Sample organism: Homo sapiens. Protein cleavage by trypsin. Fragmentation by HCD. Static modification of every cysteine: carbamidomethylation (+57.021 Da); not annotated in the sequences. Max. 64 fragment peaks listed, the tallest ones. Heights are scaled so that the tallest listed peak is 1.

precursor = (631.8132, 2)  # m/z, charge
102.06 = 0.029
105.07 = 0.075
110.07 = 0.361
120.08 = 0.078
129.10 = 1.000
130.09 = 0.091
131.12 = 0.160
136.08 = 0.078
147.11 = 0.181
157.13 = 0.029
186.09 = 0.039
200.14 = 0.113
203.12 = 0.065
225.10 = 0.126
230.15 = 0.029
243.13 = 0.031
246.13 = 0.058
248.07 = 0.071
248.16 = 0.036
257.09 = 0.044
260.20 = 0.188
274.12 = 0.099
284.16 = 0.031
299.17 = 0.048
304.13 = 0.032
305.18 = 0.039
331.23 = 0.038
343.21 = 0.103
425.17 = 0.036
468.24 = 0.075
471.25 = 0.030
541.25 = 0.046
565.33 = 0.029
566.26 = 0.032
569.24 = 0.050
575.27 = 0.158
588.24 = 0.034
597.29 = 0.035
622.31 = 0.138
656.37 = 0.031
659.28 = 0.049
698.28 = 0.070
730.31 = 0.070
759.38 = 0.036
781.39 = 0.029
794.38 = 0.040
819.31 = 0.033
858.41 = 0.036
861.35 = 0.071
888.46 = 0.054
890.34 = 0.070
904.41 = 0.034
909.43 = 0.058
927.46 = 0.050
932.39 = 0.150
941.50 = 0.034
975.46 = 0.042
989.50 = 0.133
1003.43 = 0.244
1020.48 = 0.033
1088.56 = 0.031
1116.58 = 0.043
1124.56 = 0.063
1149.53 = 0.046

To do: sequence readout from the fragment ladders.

The neutral mass of the precursor (m/z 631.8132, 2+) is 1261.612 Da.

The y-ion series, read from the C-terminus, with a start of 19.018 (water plus a proton):
y2 260.20: +241.18 = possibly K + L/I
y3 331.23: +71.03 = A
y5 565.33: +234.10 = possibly A + Y, or F + S, or H + P
y? 888.46: +323.13 = possibly H + W
y? 989.50: +101.04 = T
y? 1149.53: +160.03 = C(+57.02)
From the final y ion to the full peptide (MH+): 113.09 = L/I

The b ions, taken from the N-terminus, build up from a proton (1.007):
b2 274.12: +273.11 = possibly C(+57.02) + L/I, or S + W
b? 569.24: +295.12 = a gap (residues unknown)
b? 698.28: +129.04 = E
b? 861.35: +163.07 = Y
b? 932.39: +71.04 = A
b? 1003.43: +71.04 = A
Going from the last b ion to the whole peptide (MH+ minus water): 241.18 = possibly K + L/I

Given the precursor mass, the b ion at 569.24 and the y ion at 888.46 break bonds that are 194.07 apart: possibly G + H

Partial sequence: LCT[194.07]EYAA[241.18]. Each L may be isoleucine.

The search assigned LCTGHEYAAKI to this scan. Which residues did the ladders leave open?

194.07: GH, 194.080 by calculation
241.18: KI, 241.179 by calculation
Peptide mass: 1261.613 Da (calculated).

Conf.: near certain, 99%
Fragment matches: 110.07 = Imm-H, 1003.43 = b9, 260.20 = y2, 575.27 = y10++, 932.39 = b8, 989.50 = y9, 274.12 = b2, 136.08 = Imm-Y, 861.35 = b7, 698.28 = b6, 246.13 = a2, 888.46 = y8, 569.24 = b5, 541.25 = a5, 1149.53 = y10, 331.23 = y3, 425.17 = int. TGHE, 566.26 = b10++, 102.06 = Imm-E, 565.33 = y5